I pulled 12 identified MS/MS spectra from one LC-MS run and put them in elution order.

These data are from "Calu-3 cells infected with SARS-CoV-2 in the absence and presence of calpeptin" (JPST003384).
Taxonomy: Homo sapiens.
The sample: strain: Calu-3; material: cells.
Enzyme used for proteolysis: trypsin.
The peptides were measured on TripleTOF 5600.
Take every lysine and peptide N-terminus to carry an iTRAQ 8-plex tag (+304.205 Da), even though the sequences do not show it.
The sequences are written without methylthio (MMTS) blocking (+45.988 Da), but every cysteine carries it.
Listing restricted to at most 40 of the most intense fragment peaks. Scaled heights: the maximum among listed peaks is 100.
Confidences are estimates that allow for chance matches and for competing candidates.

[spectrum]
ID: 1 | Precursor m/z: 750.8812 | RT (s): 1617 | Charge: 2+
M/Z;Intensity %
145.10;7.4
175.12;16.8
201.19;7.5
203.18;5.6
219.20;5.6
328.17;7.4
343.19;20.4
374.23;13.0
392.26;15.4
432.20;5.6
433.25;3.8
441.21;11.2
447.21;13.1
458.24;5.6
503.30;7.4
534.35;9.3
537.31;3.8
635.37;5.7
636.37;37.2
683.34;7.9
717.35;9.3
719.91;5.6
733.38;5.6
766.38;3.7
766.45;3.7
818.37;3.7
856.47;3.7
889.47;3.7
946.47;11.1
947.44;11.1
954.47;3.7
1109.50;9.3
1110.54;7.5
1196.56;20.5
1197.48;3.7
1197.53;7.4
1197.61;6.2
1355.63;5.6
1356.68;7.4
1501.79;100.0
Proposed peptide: SYGATATSPGER [90%]
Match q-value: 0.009; Organism: Homo sapiens
What each peak is: 175.12: y1 | 441.21: y4-NH3 | 458.24: y4 | 717.35: y7 | 946.47: y10 | 1197.61: b10

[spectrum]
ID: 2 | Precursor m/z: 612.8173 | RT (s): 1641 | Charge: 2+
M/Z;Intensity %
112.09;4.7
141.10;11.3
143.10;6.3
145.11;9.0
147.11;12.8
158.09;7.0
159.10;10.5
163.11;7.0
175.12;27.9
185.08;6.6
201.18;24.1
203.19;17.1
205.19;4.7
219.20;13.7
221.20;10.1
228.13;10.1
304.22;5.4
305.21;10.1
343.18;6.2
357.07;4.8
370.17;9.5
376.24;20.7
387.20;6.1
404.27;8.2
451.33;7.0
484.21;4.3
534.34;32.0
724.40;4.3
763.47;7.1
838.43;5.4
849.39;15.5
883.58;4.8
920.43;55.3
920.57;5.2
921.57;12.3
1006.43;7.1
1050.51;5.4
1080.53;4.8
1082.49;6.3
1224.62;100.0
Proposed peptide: ASFNNPDR [95%]
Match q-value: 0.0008; Organism: Homo sapiens
What each peak is: 112.09: immonium R-NH3 | 175.12: y1 | 305.21: tag ion | 370.17: y3-NH3 | 376.24: b1 | 387.20: y3 | 484.21: y4-NH3 | 724.40: b4 | 838.43: b5 | 849.39: y7 | 1050.51: b7 | 1224.62: parent

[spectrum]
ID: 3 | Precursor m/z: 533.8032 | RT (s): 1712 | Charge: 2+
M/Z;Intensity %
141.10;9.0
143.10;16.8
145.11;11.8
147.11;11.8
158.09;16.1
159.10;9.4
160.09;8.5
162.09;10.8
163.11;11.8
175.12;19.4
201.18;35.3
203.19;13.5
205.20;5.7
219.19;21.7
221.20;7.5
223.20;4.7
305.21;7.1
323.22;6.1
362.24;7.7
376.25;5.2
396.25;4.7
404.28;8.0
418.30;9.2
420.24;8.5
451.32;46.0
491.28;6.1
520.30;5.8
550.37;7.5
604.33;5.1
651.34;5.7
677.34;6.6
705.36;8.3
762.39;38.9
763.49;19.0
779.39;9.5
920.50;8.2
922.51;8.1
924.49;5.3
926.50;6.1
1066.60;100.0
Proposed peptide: GTGMQIR [90%]
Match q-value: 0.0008; Organism: Homo sapiens
What each peak is: 158.09: y1-NH3 | 175.12: y1 | 305.21: tag ion | 362.24: b1 | 520.30: b3 | 604.33: y5 | 651.34: b4 | 705.36: y6 | 779.39: b5 | 1066.60: parent

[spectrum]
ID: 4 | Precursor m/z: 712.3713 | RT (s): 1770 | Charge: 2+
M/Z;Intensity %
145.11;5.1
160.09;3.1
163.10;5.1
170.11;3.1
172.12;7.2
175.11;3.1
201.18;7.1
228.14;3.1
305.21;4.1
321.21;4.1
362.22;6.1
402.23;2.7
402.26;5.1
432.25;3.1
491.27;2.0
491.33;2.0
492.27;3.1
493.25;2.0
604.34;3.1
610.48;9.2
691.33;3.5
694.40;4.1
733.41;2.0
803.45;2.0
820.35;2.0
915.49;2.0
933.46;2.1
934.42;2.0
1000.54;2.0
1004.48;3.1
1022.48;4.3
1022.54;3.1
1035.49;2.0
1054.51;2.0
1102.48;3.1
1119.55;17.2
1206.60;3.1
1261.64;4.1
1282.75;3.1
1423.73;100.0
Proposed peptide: GELESSDQVR [90%]
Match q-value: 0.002; Organism: Homo sapiens
What each peak is: 175.11: y1 | 305.21: tag ion | 491.27: b2 | 691.33: y6 | 933.46: y8 | 1004.48: b7-H2O | 1022.48: b7

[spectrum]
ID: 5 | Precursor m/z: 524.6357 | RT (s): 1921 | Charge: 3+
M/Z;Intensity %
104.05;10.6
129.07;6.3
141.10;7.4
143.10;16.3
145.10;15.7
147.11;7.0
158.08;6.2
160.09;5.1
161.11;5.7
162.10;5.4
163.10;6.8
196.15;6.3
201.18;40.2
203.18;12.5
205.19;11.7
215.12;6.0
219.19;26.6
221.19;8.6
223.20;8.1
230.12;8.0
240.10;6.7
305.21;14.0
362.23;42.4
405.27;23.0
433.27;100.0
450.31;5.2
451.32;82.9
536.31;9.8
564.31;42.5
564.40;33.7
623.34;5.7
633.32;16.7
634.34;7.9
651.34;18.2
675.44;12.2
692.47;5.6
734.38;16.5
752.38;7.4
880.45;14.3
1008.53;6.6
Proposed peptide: GAMSTQQIK [90%]
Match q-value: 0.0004; Organism: Homo sapiens
What each peak is: 104.05: immonium M | 305.21: tag ion | 362.23: b1 | 405.27: a2 | 433.27: b2 | 451.32: y1 | 536.31: a3 | 564.31: b3 | 564.40: y2 | 623.34: a4 | 633.32: b4-H2O | 651.34: b4 | 675.44: y3-NH3 | 692.47: y3 | 734.38: b5-H2O | 752.38: b5 | 880.45: b6 | 1008.53: b7

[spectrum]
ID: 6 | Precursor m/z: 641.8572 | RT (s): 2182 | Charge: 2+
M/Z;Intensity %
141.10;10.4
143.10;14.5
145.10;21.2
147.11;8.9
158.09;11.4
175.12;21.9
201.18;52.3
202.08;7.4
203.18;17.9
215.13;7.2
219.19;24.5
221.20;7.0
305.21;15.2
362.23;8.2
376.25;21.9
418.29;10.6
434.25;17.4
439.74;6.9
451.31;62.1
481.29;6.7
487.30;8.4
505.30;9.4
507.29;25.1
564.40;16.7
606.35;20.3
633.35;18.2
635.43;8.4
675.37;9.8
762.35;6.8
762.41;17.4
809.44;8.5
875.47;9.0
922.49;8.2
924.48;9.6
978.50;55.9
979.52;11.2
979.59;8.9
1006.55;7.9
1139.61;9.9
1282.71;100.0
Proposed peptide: GFSAEQIAR [90%]
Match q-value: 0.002; Organism: Homo sapiens
What each peak is: 175.12: y1 | 305.21: tag ion | 362.23: b1 | 487.30: y4 | 633.35: parent-NH3 2+ | 924.48: b6 | 1282.71: parent

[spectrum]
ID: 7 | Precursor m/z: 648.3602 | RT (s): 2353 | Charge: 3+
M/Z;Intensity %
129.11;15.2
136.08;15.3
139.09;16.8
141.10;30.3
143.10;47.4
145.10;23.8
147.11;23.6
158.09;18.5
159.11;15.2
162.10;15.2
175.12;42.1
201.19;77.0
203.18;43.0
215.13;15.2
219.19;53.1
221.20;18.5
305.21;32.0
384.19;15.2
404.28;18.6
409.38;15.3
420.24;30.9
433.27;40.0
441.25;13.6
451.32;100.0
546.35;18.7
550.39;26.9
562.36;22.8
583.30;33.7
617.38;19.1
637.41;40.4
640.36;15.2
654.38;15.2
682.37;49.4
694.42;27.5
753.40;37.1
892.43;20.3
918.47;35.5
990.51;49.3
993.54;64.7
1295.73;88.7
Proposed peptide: DYVAPTANLDQK [99%]
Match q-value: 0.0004; Organism: Homo sapiens
What each peak is: 136.08: immonium Y | 305.21: tag ion | 384.19: internal PTAN | 420.24: b1 | 451.32: y1 | 562.36: y2-NH3 | 583.30: b2 | 654.38: a3 | 682.37: b3 | 694.42: y3 | 753.40: b4

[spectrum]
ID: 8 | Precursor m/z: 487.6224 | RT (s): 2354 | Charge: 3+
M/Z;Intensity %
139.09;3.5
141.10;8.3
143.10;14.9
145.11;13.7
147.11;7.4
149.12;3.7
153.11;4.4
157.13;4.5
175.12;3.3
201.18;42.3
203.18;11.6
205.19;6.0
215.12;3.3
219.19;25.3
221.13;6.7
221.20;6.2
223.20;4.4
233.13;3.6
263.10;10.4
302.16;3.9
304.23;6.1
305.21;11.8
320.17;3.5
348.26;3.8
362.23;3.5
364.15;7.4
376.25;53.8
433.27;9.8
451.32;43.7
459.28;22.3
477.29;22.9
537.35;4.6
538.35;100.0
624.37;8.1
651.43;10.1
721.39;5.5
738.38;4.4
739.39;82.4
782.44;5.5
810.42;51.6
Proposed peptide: ATFDAISK [99%]
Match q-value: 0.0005; Organism: Homo sapiens
What each peak is: 263.10: internal FD | 305.21: tag ion | 348.26: a1 | 376.25: b1 | 451.32: y1 | 459.28: b2-H2O | 477.29: b2 | 538.35: y2 | 624.37: b3 | 651.43: y3 | 721.39: b4-H2O | 739.39: b4 | 810.42: b5

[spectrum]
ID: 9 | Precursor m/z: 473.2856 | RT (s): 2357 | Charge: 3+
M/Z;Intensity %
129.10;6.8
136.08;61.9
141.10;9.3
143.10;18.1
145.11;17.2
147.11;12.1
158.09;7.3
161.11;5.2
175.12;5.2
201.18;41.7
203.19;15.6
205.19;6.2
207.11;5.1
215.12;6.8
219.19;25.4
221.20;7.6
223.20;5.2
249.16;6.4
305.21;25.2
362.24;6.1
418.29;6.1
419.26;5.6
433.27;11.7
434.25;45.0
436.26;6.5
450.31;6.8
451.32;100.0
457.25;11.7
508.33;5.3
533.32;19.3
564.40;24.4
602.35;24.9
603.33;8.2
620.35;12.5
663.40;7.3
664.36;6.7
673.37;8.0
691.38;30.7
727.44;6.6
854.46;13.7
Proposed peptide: EVSAYIK [90%]
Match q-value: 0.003; Organism: Homo sapiens
What each peak is: 136.08: immonium Y | 305.21: tag ion | 434.25: b1 | 451.32: y1 | 533.32: b2 | 564.40: y2 | 602.35: b3-H2O | 620.35: b3 | 673.37: b4-H2O | 691.38: b4

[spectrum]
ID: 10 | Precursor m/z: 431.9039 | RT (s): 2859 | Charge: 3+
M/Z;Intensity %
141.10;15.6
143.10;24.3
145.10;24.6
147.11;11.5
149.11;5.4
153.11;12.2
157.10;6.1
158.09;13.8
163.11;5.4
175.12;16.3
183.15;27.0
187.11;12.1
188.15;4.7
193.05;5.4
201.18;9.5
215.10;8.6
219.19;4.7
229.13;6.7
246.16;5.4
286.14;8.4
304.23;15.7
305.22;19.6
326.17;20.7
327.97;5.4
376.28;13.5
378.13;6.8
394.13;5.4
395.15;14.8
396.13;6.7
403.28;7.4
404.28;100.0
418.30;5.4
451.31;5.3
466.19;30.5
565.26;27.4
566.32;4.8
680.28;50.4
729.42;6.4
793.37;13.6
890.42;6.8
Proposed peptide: VPLDVACAR [99%]
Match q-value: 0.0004; Organism: Homo sapiens
What each peak is: 158.09: y1-NH3 | 175.12: y1 | 187.11: internal DV-CO | 215.10: internal DV | 229.13: y2-NH3 | 286.14: internal DVA | 326.17: internal PLD | 376.28: a1 | 378.13: y3-NH3 | 395.15: y3 | 404.28: b1 | 466.19: y4 | 565.26: y5 | 680.28: y6 | 793.37: y7 | 890.42: y8

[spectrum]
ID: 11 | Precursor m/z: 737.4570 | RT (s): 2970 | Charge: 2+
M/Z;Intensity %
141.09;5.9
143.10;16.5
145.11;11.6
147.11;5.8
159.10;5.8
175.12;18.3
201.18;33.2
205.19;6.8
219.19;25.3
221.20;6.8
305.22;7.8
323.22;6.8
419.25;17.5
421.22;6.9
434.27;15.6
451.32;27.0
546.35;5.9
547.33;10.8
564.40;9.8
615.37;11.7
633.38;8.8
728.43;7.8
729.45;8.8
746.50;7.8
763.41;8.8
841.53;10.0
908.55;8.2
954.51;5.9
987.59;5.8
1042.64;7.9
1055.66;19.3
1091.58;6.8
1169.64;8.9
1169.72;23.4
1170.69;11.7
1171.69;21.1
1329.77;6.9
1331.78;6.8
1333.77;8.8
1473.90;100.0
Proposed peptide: NTLLIAGLQAR [90%]
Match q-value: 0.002; Organism: Homo sapiens
What each peak is: 175.12: y1 | 419.25: b1 | 615.37: b3-H2O | 633.38: b3 | 728.43: y7 | 729.45: b4-NH3 | 841.53: y8 | 1055.66: y10 | 1473.90: parent

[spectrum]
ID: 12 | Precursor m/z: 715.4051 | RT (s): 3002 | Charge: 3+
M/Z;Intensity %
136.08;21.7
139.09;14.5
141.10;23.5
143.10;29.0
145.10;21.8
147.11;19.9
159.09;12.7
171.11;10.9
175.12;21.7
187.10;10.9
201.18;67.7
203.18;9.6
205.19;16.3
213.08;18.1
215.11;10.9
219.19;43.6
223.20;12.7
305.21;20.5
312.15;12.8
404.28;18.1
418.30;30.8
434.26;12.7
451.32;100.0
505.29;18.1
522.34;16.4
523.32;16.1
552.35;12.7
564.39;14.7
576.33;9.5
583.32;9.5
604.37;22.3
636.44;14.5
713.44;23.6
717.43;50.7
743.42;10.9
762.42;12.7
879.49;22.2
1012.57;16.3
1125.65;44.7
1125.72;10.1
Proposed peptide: EAVLYVDSQEAALK [90%]
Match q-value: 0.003; Organism: Homo sapiens
What each peak is: 136.08: immonium Y | 434.26: b1 | 451.32: y1 | 505.29: b2 | 583.32: y8 2+ | 604.37: b3 | 717.43: b4 | 762.42: y11-NH3 2+